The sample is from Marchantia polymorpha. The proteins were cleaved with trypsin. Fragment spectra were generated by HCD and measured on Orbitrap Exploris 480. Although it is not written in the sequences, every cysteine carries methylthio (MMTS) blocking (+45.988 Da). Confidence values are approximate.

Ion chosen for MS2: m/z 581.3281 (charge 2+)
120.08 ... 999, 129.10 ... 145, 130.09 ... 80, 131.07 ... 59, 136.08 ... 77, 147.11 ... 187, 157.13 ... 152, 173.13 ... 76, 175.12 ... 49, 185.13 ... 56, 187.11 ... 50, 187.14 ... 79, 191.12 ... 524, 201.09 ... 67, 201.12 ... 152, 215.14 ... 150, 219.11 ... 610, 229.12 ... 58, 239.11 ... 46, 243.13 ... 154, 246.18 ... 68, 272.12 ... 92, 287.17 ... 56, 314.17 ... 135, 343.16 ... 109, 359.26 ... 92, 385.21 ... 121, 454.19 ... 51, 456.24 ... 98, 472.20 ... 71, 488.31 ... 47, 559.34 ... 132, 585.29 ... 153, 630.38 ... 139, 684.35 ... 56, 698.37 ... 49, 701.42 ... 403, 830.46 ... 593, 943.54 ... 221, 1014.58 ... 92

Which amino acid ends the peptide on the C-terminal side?
K (lysine).

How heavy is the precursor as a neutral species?
Take the m/z, subtract 1.00728, multiply what remains by 2, and you get 1160.642 Da.

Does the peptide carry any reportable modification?
None.

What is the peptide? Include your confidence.
  FAIEAAAELVK (confidence 99%)

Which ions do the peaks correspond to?
immonium F 120.08 | b2 219.11 | y8 830.46 | a2 191.12 | y7 701.42 | y9 943.54 | y1 147.11 | internal IE 243.13 | internal AI-28 157.13 | internal IE-28 215.14 | y1-18 129.10 | y6 630.38 | internal AIE 314.17 | y5 559.34 | internal AIEA 385.21 | internal EAAA 343.16 | internal EAA 272.12 | y3 359.26 | y10 1014.58 | y1-17 130.09 | y2 246.18 | internal EA 201.09 | internal AI 185.13 | y4 488.31